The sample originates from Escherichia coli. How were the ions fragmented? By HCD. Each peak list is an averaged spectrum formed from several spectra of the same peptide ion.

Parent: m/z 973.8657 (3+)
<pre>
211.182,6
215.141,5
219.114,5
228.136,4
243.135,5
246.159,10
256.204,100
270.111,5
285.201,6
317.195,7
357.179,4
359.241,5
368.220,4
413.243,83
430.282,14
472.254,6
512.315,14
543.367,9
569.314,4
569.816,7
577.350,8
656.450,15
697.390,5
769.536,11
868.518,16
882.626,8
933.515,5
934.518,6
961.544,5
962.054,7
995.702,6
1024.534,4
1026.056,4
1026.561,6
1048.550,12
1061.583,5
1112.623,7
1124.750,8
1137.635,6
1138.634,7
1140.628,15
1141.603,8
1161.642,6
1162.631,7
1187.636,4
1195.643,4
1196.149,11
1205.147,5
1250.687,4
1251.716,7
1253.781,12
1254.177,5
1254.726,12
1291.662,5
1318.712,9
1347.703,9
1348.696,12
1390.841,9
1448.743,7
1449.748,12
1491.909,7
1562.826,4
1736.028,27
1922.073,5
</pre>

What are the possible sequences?
1. (+57.02)-IIEVQGTAEGEPFTHEELLILLALAR (prob. 0.98)

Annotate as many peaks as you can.
IE-CO internal at 215.141 | VQ internal at 228.136 | IE internal at 243.135 | y2 at 246.159 | a2 at 256.204 | EVQ internal at 357.179 | y3 at 359.241 | b3 at 413.243 | y4 at 430.282 | b4 at 512.315 | y5 at 543.367 | y6 at 656.450 | b6 at 697.390 | y7 at 769.536 | y15^2 at 868.518 | y8 at 882.626 | y17^2 at 961.544 | y17^2 M+1 at 962.054 | y9 at 995.702 | y18^2 at 1026.056 | y18^2 M+1 at 1026.561 | y19^2 at 1061.583 | y10 at 1124.750 | y21^2 at 1140.628 | y22-H2O^2 at 1195.643 | y22-NH3^2 at 1196.149 | y11 at 1253.781 | y23^2 at 1254.177 | y24^2 at 1318.712 | y12 at 1390.841 | y13 at 1491.909 | y15 at 1736.028 | y17 at 1922.073

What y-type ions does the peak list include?
y2, y3, y4, y5, y6, y7, y8, y9, y10, y11, y12, y13, y15, y17, y18, y19, y21, y23 and y24.

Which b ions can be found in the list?
b3, b4 and b6.

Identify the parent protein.
Truncated inactive ribonuclease PH (rph, P0CG19), residues 197 to 222.